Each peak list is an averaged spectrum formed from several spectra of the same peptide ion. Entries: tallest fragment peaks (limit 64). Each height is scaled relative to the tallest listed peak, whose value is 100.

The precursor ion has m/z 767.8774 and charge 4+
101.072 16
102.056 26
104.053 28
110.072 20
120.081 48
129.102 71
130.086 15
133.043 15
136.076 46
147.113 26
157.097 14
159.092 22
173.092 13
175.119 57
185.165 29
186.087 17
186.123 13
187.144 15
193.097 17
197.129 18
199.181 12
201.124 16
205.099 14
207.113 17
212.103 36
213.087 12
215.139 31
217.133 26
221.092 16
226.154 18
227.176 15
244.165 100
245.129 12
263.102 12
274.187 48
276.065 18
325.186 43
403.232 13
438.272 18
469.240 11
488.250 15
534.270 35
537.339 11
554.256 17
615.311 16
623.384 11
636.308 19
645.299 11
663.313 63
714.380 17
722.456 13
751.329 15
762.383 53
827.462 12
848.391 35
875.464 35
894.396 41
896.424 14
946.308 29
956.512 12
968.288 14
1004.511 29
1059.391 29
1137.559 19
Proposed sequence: IIVFLN[Deamidated]KC[Carbamidomethyl]DM[Oxidation]VDDEELLELVEMEVR, highly likely, 90%
Elemental formula: C133H218N30O46S3
Monoisotopic mass: 3067.4804 Da
Intensity explained: 31%
Bond coverage: 9 of 24
Stretches of unproven order: V3-L17
Fragment annotation: y(1) +R 175.119 | y(2) +V 274.187 | y(3) +E 403.232 | y(4) +M 534.270 | y(5) +E 663.313 | y(6) +V 762.383 | y(7) +L 875.464 | y(8) +E 1004.511 | b(2) +II 227.176 | y(5)-H2O 645.299 | a(2) 199.181 | E immonium 102.056 | M immonium 104.053 | F immonium 120.081 | C(cam) immonium 133.043

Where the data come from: Organism of origin: Escherichia coli. Precursor fragmentation: HCD.